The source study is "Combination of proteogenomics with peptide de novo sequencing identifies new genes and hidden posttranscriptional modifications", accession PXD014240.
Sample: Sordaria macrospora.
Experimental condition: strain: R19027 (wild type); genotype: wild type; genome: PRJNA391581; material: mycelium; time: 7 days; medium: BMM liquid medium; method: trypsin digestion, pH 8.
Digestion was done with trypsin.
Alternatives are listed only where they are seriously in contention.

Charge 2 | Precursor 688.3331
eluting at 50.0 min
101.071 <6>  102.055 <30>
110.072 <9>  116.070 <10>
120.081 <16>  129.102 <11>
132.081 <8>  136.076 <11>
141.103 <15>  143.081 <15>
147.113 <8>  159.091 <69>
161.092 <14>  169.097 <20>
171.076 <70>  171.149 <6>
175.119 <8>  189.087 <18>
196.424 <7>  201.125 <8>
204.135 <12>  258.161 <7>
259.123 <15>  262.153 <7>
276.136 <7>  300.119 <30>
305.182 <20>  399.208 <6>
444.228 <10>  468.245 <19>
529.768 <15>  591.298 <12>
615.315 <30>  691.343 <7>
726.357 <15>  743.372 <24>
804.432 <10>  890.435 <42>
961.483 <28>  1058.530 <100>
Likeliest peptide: STEPAFQFYTGK
Certainty: confident, 99%
Modified residues: none
Molecular formula: C64H90N14O20
Precursor error: +4.4 ppm
Explained intensity: 71%
Bond coverage: 10 of 11
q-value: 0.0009
From protein: Aldose 1-epimerase (SMACR_06055, A0A8S8ZMC0)
Precursor neutral mass: 1374.652 Da
Fragment annotation: 147.11 [y1 +K], 204.14 [y2 +G], 305.18 [y3 +T], 468.25 [y4 +Y], 615.32 [y5 +F], 743.37 [y6 +Q], 890.44 [y7 +F], 961.48 [y8 +A], 1058.53 [y9 +P], 529.77 [y9^2+], 189.09 [b2 +ST], 129.10 [y1-H2O], 171.08 [b2-H2O], 300.12 [b3-H2O], 161.09 [a2], 141.10 [internal PA-CO], 169.10 [internal PA], 276.14 [internal FQ], 101.07 [imm(Q)], 102.06 [imm(E)], 120.08 [imm(F)], 136.08 [imm(Y)]